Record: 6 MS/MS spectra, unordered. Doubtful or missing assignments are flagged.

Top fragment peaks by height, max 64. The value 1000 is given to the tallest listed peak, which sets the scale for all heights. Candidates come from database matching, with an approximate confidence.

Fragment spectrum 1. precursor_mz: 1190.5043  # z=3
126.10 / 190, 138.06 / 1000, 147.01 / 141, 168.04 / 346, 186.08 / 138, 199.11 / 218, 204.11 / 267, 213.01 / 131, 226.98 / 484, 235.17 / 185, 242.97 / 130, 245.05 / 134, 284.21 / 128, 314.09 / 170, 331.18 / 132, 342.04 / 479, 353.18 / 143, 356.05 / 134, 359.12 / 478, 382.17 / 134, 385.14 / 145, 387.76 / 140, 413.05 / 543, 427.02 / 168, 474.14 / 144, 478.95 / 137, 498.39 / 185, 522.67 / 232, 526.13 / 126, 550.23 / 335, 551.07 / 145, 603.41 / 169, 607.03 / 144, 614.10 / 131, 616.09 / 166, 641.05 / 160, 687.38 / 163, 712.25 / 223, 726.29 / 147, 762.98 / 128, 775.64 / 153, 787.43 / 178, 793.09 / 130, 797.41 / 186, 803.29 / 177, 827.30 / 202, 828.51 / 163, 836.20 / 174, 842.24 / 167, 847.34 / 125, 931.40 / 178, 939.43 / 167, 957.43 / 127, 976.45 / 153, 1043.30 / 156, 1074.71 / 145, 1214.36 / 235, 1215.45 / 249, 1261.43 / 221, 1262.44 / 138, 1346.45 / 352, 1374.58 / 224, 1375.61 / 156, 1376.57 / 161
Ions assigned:
* 147.01 = y1
* 226.98 = b2-H2O
* 245.05 = b2
* 314.09 = a3
* 342.04 = b3
* 359.12 = y3
* 474.14 = y4
* 550.23 = b5
* 551.07 = b5 iso1
* 803.29 = b8
* 847.34 = y7
* 931.40 = b9
* 1261.43 = b12
* 1262.44 = b12 iso1
* 1346.45 = y12-H3PO4
* 1374.58 = b13
* 1375.61 = b13 iso1
Assignment: MLPHAPGVQMQAIPEDAIPEES[Phospho]GDEDEEDPDK (99%)
Share of listed intensity explained: 31%

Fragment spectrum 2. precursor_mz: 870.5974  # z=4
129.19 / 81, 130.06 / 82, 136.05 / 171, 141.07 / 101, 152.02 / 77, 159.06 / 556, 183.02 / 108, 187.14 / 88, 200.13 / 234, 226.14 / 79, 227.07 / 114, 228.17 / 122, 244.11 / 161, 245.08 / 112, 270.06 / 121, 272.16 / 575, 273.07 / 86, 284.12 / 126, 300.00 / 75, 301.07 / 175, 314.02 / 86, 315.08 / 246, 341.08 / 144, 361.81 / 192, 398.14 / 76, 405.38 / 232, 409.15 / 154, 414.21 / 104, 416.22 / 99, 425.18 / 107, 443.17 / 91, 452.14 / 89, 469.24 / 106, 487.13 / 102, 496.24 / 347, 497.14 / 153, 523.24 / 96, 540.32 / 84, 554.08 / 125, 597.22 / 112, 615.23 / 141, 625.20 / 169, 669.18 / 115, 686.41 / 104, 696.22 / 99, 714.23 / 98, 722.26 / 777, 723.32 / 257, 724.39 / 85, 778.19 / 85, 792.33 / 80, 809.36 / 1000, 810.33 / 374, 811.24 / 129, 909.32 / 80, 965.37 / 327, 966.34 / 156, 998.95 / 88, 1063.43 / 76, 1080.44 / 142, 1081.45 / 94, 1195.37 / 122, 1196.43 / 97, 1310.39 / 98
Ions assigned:
* 159.06 = imm. W
* 183.02 = b2-NH3
* 200.13 = b2
* 272.16 = y2
* 315.08 = b3
* 361.81 = y6++
* 409.15 = y3
* 469.24 = b5-H2O
* 487.13 = b5
* 496.24 = y4
* 497.14 = y4 iso1
* 597.22 = b7-H2O
* 615.23 = b7
* 625.20 = y5
* 696.22 = b8-H2O
* 714.23 = b8
* 722.26 = y6
* 723.32 = y6 iso1
* 792.33 = y7-NH3 or b15-H3PO4++
* 809.36 = y7
* 810.33 = y7 iso1
* 965.37 = y9
* 966.34 = y9 iso1
* 1080.44 = y10
* 1081.45 = y10 iso1
* 1195.37 = y11
* 1196.43 = y11 iso1
* 1310.39 = y12
Assignment: AQDATAGVLWNEEDT[Phospho]DEDEDDDGVSPESHPR (99%)
Share of listed intensity explained: 64%

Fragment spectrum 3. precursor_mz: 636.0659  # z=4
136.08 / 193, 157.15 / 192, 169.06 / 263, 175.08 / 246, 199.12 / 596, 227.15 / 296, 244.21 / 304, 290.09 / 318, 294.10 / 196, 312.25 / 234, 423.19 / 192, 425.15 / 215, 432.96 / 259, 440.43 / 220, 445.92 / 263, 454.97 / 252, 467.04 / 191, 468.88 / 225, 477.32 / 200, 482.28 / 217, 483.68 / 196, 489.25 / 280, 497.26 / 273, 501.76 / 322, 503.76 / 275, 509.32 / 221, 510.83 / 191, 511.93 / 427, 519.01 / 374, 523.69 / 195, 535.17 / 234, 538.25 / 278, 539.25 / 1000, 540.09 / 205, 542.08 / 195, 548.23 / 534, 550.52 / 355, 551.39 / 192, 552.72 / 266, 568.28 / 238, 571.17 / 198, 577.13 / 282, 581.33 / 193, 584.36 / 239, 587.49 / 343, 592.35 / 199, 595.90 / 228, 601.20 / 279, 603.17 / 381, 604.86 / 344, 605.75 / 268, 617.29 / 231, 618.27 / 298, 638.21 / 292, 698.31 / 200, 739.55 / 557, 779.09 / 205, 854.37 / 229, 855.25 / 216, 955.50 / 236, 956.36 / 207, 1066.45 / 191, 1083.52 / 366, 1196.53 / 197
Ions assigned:
* 175.08 = y1
* 199.12 = a2
* 227.15 = b2
* 294.10 = y2-H2O
* 312.25 = y2
* 425.15 = y3
* 483.68 = b8++
* 539.25 = y4
* 540.09 = y4 iso1
* 548.23 = b9++
* 638.21 = y5
* 739.55 = y6
* 854.37 = y7
* 955.50 = y8
* 1066.45 = b19-H3PO4++ or y9-NH3
* 1083.52 = y9
* 1196.53 = y10
Assignment: ILATEDRS[Phospho]EHLIQTDTVNLHR (50%); or ILAT[Phospho]EDRSEHLIQTDTVNLHR (45%)
These differ only in where the modification sits.

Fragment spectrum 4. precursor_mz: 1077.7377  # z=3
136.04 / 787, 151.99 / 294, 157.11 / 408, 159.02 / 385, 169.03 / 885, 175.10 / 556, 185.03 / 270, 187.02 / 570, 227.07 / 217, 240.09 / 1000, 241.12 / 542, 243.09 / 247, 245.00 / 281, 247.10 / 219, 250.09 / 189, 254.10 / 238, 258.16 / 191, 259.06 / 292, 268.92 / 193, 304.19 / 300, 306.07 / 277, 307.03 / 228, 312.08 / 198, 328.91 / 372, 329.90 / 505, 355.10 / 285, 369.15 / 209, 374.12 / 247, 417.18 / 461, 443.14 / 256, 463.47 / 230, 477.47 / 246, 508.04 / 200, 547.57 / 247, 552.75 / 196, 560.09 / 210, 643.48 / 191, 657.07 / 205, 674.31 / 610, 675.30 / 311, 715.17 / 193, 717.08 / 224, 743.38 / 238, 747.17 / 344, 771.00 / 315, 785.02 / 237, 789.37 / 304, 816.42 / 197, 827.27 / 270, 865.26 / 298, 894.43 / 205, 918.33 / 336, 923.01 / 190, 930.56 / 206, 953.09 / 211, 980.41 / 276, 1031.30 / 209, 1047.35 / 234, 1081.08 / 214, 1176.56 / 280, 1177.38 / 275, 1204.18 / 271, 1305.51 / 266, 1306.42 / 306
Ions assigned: none made
Assignment: unassigned

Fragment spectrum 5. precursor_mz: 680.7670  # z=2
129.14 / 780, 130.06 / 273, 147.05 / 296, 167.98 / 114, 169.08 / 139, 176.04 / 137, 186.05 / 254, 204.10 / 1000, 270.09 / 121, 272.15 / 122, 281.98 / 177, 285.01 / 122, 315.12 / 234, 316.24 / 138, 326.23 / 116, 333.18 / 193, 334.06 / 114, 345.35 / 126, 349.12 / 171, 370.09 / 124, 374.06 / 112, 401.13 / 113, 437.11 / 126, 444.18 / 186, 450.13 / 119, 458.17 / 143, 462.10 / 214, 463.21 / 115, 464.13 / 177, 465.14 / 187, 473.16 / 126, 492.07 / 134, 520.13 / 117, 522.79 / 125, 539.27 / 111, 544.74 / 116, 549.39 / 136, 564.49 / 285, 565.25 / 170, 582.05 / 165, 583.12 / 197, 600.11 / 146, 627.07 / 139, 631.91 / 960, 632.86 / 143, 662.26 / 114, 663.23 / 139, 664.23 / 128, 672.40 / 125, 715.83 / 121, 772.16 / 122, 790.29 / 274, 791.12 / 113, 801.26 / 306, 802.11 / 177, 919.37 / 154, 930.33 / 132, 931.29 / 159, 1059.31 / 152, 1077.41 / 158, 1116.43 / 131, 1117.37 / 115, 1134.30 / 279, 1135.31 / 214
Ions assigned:
* 129.14 = y1-H2O
* 147.05 = y1
* 167.98 = b2-H2O
* 169.08 = b2-NH3
* 186.05 = b2
* 204.10 = y2
* 315.12 = y3-H2O
* 326.23 = b4-H2O
* 333.18 = y3
* 401.13 = b9-H3PO4++
* 444.18 = y4-H2O
* 462.10 = y4
* 473.16 = b5
* 544.74 = y10++
* 631.91 = prec-H3PO4++
* 664.23 = y6
* 790.29 = y8-H3PO4
* 791.12 = y8-H3PO4 iso1
* 801.26 = b9-H3PO4
* 802.11 = b9-H3PO4 iso1
* 919.37 = y9-H3PO4
* 930.33 = b10-H3PO4
* 1059.31 = b11-H3PO4
* 1077.41 = y11-H3PO4
* 1116.43 = b12-H3PO4
* 1117.37 = b12-H3PO4 iso1
Assignment: KGSAEGS[Phospho]SDEEGK (65%); or KGSAEGSS[Phospho]DEEGK (15%); or KGS[Phospho]AEGSSDEEGK (15%)
These differ only in where the modification sits.

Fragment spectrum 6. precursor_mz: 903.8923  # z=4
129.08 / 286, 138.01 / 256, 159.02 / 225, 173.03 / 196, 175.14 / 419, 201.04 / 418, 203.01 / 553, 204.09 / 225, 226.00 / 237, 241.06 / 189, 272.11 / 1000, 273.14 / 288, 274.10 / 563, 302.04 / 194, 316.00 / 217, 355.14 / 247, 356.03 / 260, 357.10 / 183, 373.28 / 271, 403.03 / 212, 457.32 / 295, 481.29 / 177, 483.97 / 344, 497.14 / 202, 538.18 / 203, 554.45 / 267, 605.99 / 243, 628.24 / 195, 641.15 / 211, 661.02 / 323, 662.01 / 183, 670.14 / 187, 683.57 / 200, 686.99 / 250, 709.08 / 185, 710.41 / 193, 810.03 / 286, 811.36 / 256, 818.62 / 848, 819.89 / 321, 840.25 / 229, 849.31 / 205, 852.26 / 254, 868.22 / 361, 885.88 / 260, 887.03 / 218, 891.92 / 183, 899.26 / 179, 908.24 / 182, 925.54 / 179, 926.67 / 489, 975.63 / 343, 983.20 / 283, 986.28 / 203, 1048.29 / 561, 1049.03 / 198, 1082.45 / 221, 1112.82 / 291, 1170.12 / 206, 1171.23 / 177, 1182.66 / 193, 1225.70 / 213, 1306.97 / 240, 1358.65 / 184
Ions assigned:
* 175.14 = y1
* 203.01 = b2
* 272.11 = y2
* 274.10 = b3
* 355.14 = y5++
* 403.03 = b4
* 481.29 = b10++
* 483.97 = y8-H3PO4++
* 605.99 = y10-H3PO4++
* 818.62 = y14-H3PO4++ or y13++
* 1048.29 = b11
Assignment: SDAEEDGVTGSQDEEDSKPKAEEDEILNRS[Phospho]PR (98%)
Share of listed intensity explained: 29%

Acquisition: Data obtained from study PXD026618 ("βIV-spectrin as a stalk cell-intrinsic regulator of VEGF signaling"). The biological source of the sample is Mus musculus. The study asks how the cytoskeletal protein betaIV-spectrin regulates sprouting angiogenesis and VEGF receptor 2 signaling. Proteomes and phosphoproteomes of control and betaIV-spectrin knockdown (shRNA) mouse embryonic endothelial cells were compared by label-free LC-MS/MS. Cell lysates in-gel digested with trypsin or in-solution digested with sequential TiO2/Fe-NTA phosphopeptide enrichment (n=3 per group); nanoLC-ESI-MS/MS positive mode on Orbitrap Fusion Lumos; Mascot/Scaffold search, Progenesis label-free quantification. Mass spectrometer used: Orbitrap Fusion Lumos. The fragment scans are low resolution (about ±0.5 m/z).